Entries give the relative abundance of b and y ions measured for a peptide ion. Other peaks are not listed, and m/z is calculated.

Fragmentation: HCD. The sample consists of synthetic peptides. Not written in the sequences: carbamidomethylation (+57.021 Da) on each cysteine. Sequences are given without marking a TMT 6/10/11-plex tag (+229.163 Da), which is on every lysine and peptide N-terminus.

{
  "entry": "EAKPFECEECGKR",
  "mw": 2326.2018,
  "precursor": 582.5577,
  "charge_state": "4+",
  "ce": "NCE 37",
  "ms2": [[175.119, 15, "y1"], [266.692, 1, "y2^2+"], [295.203, 4, "y3^2+"], [359.213, 12, "b1"], [375.218, 46, "y4^2+"], [394.258, 43, "b3^2+"], [430.250, 6, "b2"], [439.739, 31, "y5^2+"], [442.784, 2, "b4^2+"], [504.261, 3, "y6^2+"], [516.318, 15, "b5^2+"], [580.839, 34, "b6^2+"], [584.276, 17, "y7^2+"], [633.327, 5, "y11^3+"], [648.797, 4, "y8^2+"], [657.006, 17, "y12^3+"], [660.855, 14, "b7^2+"], [718.371, 24, "b12^3+"], [722.332, 5, "y9^2+"], [725.376, 100, "b8^2+"], [749.429, 1, "y4"], [770.858, 30, "y10^2+"], [787.508, 2, "b3"], [789.897, 19, "b9^2+"], [878.472, 1, "y5"], [898.423, 1, "b11^2+"], [1167.545, 1, "y7"], [1540.709, 2, "y10"]]
}

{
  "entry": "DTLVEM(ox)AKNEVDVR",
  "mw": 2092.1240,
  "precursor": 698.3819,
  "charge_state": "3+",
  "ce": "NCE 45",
  "ms2": [[175.119, 34, "y1"], [274.187, 100, "y2"], [345.197, 16, "b1"], [389.214, 2, "y3"], [446.245, 19, "b2"], [488.283, 3, "y4"], [559.329, 25, "b3"], [580.335, 1, "y8^2+"], [617.325, 1, "y5"], [658.397, 16, "b4"], [731.368, 2, "y6"], [787.440, 11, "b5"]]
}

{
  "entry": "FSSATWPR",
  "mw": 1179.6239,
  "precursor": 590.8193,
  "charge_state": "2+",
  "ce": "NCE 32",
  "ms2": [[175.119, 44, "y1"], [272.172, 29, "y2"], [377.239, 32, "b1"], [458.251, 9, "y3"], [464.271, 11, "b2"], [551.303, 10, "b3"], [559.299, 7, "y4"], [622.340, 31, "b4"], [630.336, 6, "y5"], [717.368, 15, "y6"], [723.387, 100, "b5"], [804.400, 49, "y7"], [909.467, 46, "b6"], [1006.520, 10, "b7"]]
}

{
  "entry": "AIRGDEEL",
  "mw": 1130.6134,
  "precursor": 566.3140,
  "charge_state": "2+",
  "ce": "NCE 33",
  "ms2": [[132.102, 10, "y1"], [261.145, 2, "y2"], [314.211, 1, "b4^2+"], [371.724, 100, "b5^2+"], [414.291, 7, "b2"], [436.245, 37, "b6^2+"], [500.767, 61, "b7^2+"], [570.393, 2, "b3"], [627.414, 1, "b4"], [742.441, 2, "b5"], [871.484, 1, "b6"], [1000.526, 3, "b7"]]
}

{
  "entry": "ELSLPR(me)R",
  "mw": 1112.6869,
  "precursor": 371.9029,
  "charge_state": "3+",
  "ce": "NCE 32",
  "ms2": [[175.119, 48, "y1"], [221.648, 19, "y3^2+"], [321.706, 6, "y5^2+"], [359.213, 35, "b1"], [378.248, 34, "y6^2+"], [442.288, 19, "y3"], [470.295, 14, "b6^2+"], [472.297, 50, "b2"], [559.329, 100, "b3"], [642.405, 6, "y5"], [672.413, 15, "b4"]]
}

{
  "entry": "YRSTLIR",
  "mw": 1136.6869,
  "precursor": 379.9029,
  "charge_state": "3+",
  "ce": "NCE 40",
  "ms2": [[175.119, 100, "y1"], [275.171, 14, "b2^2+"], [288.203, 33, "y2"], [318.687, 4, "b3^2+"], [369.211, 12, "b4^2+"], [373.238, 3, "y6^2+"], [393.234, 23, "b1"], [401.287, 27, "y3"], [425.753, 3, "b5^2+"], [502.335, 14, "y4"], [589.367, 23, "y5"], [737.414, 3, "b4"]]
}

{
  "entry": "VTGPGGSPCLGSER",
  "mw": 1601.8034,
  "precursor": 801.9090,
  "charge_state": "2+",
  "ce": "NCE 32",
  "ms2": [[175.119, 35, "y1"], [304.162, 4, "y2"], [329.239, 84, "b1"], [391.194, 2, "y3"], [430.286, 39, "b2"], [448.215, 9, "y4"], [487.308, 32, "b3"], [558.759, 6, "y11^2+"], [561.299, 6, "y5"], [584.361, 1, "b4"], [587.269, 2, "y12^2+"], [637.793, 3, "y13^2+"], [641.382, 6, "b5"], [698.403, 11, "b6"], [785.435, 45, "b7"], [818.383, 23, "y7"], [905.415, 5, "y8"], [962.436, 8, "y9"], [1019.457, 6, "y10"], [1042.519, 13, "b9"], [1116.510, 37, "y11"], [1155.603, 11, "b10"], [1173.532, 46, "y12"], [1212.624, 5, "b11"], [1274.579, 100, "y13"], [1299.656, 4, "b12"], [1428.699, 16, "b13"]]
}